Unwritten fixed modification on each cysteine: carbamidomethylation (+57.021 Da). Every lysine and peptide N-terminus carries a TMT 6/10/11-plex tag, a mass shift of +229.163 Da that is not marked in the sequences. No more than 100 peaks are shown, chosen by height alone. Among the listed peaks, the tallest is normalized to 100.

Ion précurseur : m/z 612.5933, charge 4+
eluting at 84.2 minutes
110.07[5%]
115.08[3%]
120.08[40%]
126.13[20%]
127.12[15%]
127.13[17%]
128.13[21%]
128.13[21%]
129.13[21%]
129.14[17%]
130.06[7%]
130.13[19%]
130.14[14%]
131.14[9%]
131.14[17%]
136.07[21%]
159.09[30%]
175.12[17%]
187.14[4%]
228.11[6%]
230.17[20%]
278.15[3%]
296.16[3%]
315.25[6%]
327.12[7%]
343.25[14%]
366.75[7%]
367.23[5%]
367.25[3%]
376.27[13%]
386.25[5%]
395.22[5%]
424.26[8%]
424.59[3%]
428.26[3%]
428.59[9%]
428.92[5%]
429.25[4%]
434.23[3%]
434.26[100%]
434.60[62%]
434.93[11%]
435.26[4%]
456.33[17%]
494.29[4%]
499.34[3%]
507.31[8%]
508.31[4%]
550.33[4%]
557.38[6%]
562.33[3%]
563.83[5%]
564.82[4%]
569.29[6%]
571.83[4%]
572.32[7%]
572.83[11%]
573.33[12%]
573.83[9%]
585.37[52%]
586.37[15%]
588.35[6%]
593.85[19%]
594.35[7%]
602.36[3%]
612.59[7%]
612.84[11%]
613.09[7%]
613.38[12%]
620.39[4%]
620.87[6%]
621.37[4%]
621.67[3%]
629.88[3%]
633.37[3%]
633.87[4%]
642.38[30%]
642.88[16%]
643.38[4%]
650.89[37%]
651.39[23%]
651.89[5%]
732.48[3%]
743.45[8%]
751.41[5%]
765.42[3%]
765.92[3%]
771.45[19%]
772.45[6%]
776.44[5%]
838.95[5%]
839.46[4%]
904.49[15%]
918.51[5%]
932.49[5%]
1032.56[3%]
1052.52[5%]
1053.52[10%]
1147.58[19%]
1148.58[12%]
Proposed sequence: LLEWFNDPSLRDKVTR
Certainty: almost certain
Not ruled out: none found
Chemical formula: C106[13C]8H181N27[15N]2O30; Theoretical neutral mass: 2446.3738 Da; Matched intensity: 76%; Backbone bonds with an ion: 11 of 15; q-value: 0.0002; Measured neutral mass: 2446.344 Da; Stretches of unproven order: S9-R11, K13-T15
Peak assignments: 175.12 y1, 732.48 y4, 366.75 y4(2+), 424.26 y5(2+), 602.36 y8(2+), 650.89 y9(2+), 434.26 y9(3+), 838.95 y12(2+), 621.67 y13(3+), 343.25 b1, 456.33 b2, 585.37 b3, 771.45 b4, 918.51 b5, 1032.56 b6, 1147.58 b7, 550.33 y7-NH3(2+), 593.85 y8-NH3(2+), 642.38 y9-NH3(2+), 315.25 a1, 557.38 a3, 743.45 a4, 612.59 parent(4+), 327.12 int(NDP), 569.29 int(PSLRD), 120.08 imm(F), 159.09 imm(W), 230.17 cleaved tag, 126.13 reporter ion, 127.12 reporter ion, 127.13 reporter ion, 128.13 reporter ion, 128.13 reporter ion, 129.13 reporter ion, 129.14 reporter ion, 130.13 reporter ion, 130.14 reporter ion, 131.14 reporter ion, 131.14 reporter ion, 367.25 y4(2+) M+1, 434.60 y9(3+) M+1, 434.93 y9(3+) M+2, 435.26 y9(3+) M+3, 586.37 b3 M+1, 594.35 y8-NH3(2+) M+1, 612.84 parent(4+) M+1, 613.09 parent(4+) M+2, 642.88 y9-NH3(2+) M+1, 643.38 y9-NH3(2+) M+2, 651.39 y9(2+) M+1, 651.89 y9(2+) M+2, 772.45 b4 M+1, 839.46 y12(2+) M+1, 1148.58 b7 M+1

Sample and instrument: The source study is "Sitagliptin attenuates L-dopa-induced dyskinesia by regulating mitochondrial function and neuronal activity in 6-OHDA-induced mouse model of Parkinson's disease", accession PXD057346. Source species: Mus musculus. Protein digestion was performed with trypsin. MS2 spectra: HCD, acquired on Orbitrap Exploris 240.